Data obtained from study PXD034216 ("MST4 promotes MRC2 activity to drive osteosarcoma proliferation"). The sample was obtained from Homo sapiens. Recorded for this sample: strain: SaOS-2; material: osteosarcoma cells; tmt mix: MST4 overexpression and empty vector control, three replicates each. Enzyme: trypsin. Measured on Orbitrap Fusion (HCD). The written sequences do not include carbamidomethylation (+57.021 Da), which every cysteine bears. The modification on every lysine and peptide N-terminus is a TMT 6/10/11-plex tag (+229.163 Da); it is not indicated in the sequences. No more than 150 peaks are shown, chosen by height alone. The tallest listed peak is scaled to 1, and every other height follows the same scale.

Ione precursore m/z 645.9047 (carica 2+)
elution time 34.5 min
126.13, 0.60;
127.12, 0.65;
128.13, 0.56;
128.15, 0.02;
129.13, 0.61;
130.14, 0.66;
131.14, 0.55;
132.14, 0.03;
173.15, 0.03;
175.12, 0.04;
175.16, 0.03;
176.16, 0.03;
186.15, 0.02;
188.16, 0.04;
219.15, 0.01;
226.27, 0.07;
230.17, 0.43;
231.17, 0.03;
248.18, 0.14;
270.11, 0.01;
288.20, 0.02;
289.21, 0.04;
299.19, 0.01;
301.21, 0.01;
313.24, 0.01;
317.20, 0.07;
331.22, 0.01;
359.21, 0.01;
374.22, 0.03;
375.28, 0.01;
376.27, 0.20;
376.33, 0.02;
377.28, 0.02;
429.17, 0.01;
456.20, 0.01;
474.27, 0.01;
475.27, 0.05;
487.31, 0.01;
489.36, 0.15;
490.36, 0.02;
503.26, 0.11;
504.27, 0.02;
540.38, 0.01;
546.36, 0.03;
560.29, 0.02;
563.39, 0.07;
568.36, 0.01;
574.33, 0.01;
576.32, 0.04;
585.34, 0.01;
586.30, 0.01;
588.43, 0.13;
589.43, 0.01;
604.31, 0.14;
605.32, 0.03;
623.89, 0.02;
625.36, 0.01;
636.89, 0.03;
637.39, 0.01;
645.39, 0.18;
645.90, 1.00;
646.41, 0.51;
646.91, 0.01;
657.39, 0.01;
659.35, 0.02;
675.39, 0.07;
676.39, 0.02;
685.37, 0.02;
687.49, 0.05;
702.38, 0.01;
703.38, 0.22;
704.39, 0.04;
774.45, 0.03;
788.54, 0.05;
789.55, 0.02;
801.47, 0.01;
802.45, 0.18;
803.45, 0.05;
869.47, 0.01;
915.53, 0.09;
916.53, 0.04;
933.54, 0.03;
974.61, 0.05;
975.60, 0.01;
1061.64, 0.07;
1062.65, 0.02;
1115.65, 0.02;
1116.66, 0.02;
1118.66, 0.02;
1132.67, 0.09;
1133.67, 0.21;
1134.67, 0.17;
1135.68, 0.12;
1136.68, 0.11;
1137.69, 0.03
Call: SGETVVLK (confidence 99%)
Modifications: only the fixed ones
Formula: C52[13C]8H105N11[15N]2O17
Precursor mass error: -0.9 ppm
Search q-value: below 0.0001
From protein: Probable JmjC domain-containing histone demethylation protein 2C (JMJD1C, Q15652)
Residues: 2253-2260
Residues whose order the peaks leave open: none
Peak annotations:
ion	m/z
parent 2+	645.90
reporter	130.14
reporter	127.12
reporter	129.13
reporter	126.13
reporter	128.13
reporter	131.14
parent 2+ iso1	646.41
whole tag	230.17
b5	703.38
y1	376.27
b6	802.45
y2	489.36
b4	604.31
y3	588.43
b3	503.26
b7	915.53
b1	317.20
a5	675.39
y7	974.61
b6 iso1	803.45
y4	687.49
y5	788.54
a3	475.27
a4	576.32
a1	289.21
b5 iso1	704.39
b7 iso1	916.53
parent-H2O 2+	636.89
whole tag iso1	231.17
reporter iso1	132.14
a6	774.45
b2	374.22
b4 iso1	605.32
b3 iso1	504.27
y1 iso1	377.28
a5 iso1	676.39
b5-H2O	685.37
y5 iso1	789.55
y2 iso1	490.36
y3 iso1	589.43
b4-H2O	586.30
y7 iso1	975.60
parent 2+ iso2	646.91
parent-H2O 2+ iso1	637.39